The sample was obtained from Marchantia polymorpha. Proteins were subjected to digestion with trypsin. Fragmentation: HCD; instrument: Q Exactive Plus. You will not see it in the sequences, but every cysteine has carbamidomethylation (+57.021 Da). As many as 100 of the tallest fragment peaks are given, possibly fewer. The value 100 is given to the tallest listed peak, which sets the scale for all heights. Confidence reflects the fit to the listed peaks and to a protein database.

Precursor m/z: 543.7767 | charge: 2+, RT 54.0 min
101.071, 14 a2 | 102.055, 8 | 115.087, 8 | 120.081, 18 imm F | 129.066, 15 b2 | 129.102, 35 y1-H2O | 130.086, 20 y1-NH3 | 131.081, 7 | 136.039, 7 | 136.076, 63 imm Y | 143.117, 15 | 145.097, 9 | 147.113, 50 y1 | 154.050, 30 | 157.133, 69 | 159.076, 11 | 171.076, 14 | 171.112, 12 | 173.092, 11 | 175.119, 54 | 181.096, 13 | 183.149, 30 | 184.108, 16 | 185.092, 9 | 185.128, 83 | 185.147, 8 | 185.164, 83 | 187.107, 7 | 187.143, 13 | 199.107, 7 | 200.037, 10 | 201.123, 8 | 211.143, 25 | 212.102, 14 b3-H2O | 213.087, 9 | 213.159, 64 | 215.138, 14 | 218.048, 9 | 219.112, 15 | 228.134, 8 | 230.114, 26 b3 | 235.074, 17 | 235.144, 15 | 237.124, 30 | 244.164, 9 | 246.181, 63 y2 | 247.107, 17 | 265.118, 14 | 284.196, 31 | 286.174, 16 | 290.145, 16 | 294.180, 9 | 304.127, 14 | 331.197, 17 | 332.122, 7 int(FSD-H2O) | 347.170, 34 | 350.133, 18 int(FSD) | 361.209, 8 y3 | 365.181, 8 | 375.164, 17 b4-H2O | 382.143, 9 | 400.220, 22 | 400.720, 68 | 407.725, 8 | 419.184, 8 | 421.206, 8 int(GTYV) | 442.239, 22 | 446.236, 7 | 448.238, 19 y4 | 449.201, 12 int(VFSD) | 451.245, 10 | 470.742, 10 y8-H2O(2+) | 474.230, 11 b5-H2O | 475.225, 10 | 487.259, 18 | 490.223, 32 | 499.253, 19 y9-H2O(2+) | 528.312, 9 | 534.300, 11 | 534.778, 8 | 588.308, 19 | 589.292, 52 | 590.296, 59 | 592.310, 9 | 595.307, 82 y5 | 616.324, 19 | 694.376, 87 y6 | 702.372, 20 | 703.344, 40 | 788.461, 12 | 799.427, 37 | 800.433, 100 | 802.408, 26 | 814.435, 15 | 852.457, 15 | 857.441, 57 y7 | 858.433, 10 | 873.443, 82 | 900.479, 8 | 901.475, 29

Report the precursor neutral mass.
1085.539 Da, the result of (m/z minus 1.00728) times 2.

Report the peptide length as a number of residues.
Number of residues: 10.

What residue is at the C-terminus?
The residue is lysine (K).

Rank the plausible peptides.
AGTYVFSDVK - 0.99

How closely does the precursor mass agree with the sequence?
The m/z should be 543.7769 in theory, so the error is -0.4 ppm.